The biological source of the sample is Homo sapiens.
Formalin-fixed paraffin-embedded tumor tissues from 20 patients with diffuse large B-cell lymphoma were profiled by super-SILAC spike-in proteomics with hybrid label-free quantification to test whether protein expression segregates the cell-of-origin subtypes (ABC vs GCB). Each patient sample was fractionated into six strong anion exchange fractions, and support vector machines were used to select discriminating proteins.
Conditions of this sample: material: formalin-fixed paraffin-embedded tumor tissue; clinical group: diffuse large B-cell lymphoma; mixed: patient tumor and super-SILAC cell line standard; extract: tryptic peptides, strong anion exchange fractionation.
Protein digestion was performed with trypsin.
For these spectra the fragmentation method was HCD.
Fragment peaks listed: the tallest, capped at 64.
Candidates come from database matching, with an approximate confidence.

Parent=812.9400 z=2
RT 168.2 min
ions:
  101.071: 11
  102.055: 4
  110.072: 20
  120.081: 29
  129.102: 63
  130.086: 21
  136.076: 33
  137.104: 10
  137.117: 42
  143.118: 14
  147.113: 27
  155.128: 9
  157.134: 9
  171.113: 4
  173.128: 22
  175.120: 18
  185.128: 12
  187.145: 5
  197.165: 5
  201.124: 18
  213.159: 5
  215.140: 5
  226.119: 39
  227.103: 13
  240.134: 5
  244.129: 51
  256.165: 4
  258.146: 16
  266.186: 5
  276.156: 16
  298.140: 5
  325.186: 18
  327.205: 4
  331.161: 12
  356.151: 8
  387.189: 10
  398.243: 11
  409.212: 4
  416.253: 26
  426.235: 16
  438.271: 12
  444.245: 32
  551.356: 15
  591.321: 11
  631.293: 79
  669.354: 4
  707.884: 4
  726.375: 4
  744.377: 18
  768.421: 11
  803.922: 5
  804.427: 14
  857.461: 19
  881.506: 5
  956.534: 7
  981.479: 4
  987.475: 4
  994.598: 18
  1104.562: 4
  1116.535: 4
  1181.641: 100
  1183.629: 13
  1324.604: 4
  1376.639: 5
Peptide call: KDSIPQVLLPEEEK
Est. probability: 0.99
Not ruled out: none
Theoretical neutral mass: 1623.8720 Da | Backbone bonds with an ion: 9 of 13 | Protein match: Rho guanine nucleotide exchange factor 6 (ARHGEF6, Q15052) | Protein positions: 682-695 | Neutral mass: 1623.865 Da
Peak labels:
ion	m/z
y10	1181.641
y5	631.293
y1-H2O	129.102
b2	244.129
b2-H2O	226.119
b4	444.245
y1	147.113
a4	416.253
SI-CO internal	173.128
y1-NH3	130.086
y7	857.461
y6	744.377
PQV internal	325.186
b9	994.598
SI internal	201.124
y2-H2O	258.146
b4-H2O	426.235
y2	276.156
PQVLL internal	551.356
prec-NH3++	804.427
b2-NH3	227.103
IPQV internal	438.271
b3	331.161
b7	768.421
imm(Q)	101.071
y10++	591.321
y3-H2O	387.189
y8	956.534
b8	881.506
VL internal	213.159
imm(E)	102.055
b6	669.354